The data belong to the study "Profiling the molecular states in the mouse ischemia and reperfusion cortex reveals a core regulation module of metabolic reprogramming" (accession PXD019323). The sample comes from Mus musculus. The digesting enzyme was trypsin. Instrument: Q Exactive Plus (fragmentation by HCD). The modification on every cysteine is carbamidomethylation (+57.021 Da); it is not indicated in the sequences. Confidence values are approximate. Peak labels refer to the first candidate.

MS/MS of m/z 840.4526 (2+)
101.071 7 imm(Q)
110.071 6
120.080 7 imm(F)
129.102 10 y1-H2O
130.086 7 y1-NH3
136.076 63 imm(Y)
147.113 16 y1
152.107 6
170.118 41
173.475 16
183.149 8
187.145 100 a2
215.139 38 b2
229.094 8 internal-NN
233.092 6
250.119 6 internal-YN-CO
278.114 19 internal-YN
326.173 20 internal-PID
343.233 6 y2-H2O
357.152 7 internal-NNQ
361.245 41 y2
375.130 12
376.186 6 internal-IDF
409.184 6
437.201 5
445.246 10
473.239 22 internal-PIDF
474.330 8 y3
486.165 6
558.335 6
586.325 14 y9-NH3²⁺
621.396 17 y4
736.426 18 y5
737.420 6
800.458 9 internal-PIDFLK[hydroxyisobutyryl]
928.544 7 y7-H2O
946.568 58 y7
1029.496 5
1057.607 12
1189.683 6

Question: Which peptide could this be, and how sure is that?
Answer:
* TLYNNQPIDFLK[hydroxyisobutyryl]K - 0.90